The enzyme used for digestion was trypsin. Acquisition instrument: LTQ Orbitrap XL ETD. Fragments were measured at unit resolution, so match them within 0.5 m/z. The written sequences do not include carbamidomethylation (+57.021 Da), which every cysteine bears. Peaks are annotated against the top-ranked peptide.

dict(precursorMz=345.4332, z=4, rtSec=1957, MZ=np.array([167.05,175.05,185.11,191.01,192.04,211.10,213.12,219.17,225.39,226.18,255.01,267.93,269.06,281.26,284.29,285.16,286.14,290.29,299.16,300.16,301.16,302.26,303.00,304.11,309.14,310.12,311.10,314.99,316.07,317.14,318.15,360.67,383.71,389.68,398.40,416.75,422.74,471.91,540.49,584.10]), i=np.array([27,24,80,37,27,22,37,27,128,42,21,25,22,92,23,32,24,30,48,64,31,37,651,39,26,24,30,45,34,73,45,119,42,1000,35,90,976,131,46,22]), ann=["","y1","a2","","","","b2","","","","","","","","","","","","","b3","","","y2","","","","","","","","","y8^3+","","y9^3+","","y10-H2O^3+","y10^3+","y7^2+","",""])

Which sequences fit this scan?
{"LVSHFTDEFKR": 0.99}

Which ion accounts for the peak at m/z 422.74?
For m/z 422.74, the assignment is y10^3+: the last 10 residues (VSHFTDEFKR), charge 3+.

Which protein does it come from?
Glucose-regulated protein 78 (TCDM_07868, V5B942), residues 72 to 82.

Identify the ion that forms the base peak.
m/z 389.68 is assigned as y9^3+, that is, the last 9 residues (SHFTDEFKR), charge 3+.

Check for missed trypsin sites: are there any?
Yes, 1: after K10.